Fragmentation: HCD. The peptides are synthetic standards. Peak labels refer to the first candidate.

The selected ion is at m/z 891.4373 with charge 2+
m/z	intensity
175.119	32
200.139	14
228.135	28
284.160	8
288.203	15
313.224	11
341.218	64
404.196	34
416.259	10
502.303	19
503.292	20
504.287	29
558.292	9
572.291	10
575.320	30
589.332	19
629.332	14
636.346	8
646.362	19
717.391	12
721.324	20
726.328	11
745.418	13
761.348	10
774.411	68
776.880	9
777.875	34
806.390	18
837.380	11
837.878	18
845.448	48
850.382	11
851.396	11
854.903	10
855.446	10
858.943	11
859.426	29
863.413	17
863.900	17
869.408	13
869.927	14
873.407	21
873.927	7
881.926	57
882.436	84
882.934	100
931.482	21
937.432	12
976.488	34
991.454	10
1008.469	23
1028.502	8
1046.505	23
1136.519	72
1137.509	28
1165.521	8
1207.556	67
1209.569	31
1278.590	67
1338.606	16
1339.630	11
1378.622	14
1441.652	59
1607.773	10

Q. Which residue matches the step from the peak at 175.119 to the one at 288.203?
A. A residue mass of 113.084, that of leucine or isoleucine (L/I), matches the observed gap of 113.084.

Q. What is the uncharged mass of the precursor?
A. The neutral mass is 1780.860 Da, from (m/z − 1.00728) × 2.

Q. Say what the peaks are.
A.
175.119 y1 +R
288.203 y2 +I
502.303 y4 +DV
589.332 y5 +S
717.391 y6 +Q
774.411 y7 +G
845.448 y8 +A
976.488 y9 +M
1136.519 y10 +C[+57.0215]
1207.556 y11 +A
1278.590 y12 +A
1441.652 y13 +Y
721.324 y13^2
777.875 y14^2 +L
228.135 b2 +NL
341.218 b3 +L
504.287 b4 +Y
575.320 b5 +A
646.362 b6 +A
806.390 b7 +C[+57.0215]
937.432 b8 +M
1008.469 b9 +A
1607.773 b15
558.292 b5-17
629.332 b6-17
200.139 a2
313.224 a3
882.436 parent-18^2
882.934 parent-17^2

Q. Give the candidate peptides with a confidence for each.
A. NLLYAAC[+57.0215]MAGQSDVIR
Reliability: near certain

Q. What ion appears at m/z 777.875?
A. The peak at m/z 777.875 belongs to y14^2, i.e. the last 14 residues (LYAACMAGQSDVIR), charge 2+.

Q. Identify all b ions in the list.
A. b2, b3, b4, b5, b6, b7, b8, b9 and b15.

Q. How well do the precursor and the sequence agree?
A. By calculation the m/z is 891.4373, which means an error of 0.0 ppm.